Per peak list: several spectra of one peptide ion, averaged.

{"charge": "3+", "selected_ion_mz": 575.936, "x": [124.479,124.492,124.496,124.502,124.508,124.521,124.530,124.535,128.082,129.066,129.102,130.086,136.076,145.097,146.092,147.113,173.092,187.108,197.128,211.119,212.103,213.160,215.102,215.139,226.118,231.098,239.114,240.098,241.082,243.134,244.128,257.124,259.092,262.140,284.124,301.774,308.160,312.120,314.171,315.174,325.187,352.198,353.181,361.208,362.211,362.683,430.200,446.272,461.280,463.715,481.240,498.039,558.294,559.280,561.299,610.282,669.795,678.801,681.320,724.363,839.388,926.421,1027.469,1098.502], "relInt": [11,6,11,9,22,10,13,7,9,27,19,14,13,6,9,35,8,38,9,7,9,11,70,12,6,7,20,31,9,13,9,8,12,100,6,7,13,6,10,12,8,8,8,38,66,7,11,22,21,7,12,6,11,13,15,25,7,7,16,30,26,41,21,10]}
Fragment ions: y1-H2O (129.102) | y1-NH3 (130.086) | Imm-Y (136.076) | y1 (147.113) | b2-H2O (239.114) | b2-NH3 (240.098) | b2 (257.124) | b3-H2O (352.198) | b3-NH3 (353.181) | y5++ (362.683) | y3 (446.272) | y7++ (463.715) | b4-H2O (481.240) | y4 (561.299) | b5-H2O (610.282) | y11-H2O++ (669.795) | y11++ (678.801) | b6-H2O (681.320) | y5 (724.363) | y6 (839.388) | y7 (926.421) | y8 (1027.469) | y9 (1098.502)
Top candidate: QQIEEATSDYDRE[Methyl]K
Certainty: 70%
Runners-up: QQIEEATSDYDR[Methyl]EK (25%)
The site of the modification is ambiguous.
Protein match: Chaperonin GroEL (groEL, P0A6F5)
Location: 351-364
Protein's organism: Escherichia coli

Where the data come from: The sample comes from Escherichia coli. Fragmentation type: HCD.